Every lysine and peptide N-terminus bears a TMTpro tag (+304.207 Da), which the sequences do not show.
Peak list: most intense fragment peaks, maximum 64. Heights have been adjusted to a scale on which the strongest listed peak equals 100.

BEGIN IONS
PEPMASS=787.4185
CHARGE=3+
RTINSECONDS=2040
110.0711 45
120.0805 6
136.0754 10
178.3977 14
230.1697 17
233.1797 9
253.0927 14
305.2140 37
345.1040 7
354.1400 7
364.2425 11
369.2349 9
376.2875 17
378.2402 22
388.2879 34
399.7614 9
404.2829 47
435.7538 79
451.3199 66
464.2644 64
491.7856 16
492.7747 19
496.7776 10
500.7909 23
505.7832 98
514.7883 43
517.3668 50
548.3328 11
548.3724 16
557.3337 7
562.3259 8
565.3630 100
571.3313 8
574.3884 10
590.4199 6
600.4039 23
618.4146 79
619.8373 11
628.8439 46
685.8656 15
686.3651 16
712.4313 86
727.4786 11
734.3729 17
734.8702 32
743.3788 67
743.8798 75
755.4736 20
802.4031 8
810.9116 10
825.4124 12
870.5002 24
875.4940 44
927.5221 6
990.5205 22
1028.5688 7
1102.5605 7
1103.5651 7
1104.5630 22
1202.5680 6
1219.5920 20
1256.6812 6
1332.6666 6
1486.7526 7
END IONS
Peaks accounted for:
y1 451.3199
y2 565.3630
y3 712.4313
y4 875.4940
y5 990.5205
y6 1104.5630
y7 1219.5920
y8 1332.6666
b1 404.2829
b2 517.3668
b3 618.4146
b4 755.4736
b4^2+ 378.2402
b5 870.5002
b5^2+ 435.7538
b6 927.5221
b6^2+ 464.2644
b7 1028.5688
b7^2+ 514.7883
b8^2+ 571.3313
b9 1256.6812
b9^2+ 628.8439
b10^2+ 685.8656
b11^2+ 743.3788
y2-17 548.3328
y7-17 1202.5680
b3-18 600.4039
b4-18^2+ 369.2349
b7-18^2+ 505.7832
b8-18^2+ 562.3259
b9-18^2+ 619.8373
b11-18^2+ 734.3729
b11-17^2+ 734.8702
a1 376.2875
a3 590.4199
a4 727.4786
internal HD 253.0927
internal DND 345.1040
internal THD 354.1400
imm. H 110.0711
imm. F 120.0805
imm. Y 136.0754
whole tag 305.2140
b10^2+ isotope 686.3651
b11^2+ isotope 743.8798
Peptide call: VLTHDGTLDNDYFNK (near certain)
Modified residues: only the fixed ones
Formula: C93[13C]14H164N22[15N]4O33
Monoisotopic mass: 2359.2305 Da
Precursor error: +1.3 ppm
Share of listed intensity explained: 85%
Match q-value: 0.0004
Protein: Target of rapamycin complex 1 subunit TCO89 (TCO89, Q08921)
Protein positions: 50-64
Protein's organism: Saccharomyces cerevisiae
Neutral mass: 2359.234 Da

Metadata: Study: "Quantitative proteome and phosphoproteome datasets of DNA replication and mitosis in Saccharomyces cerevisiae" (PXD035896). Source species: Saccharomyces cerevisiae. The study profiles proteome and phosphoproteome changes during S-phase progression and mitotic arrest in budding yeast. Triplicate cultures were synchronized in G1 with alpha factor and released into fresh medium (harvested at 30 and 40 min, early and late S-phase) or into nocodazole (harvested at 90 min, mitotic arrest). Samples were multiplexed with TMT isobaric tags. Recorded for this sample: strain: W303; material: cells; genotype: wild type; medium: YEPD (yeast extract, peptone, glucose); method: TMT isobaric labelling. Digest: trypsin. MS/MS fragmentation: HCD.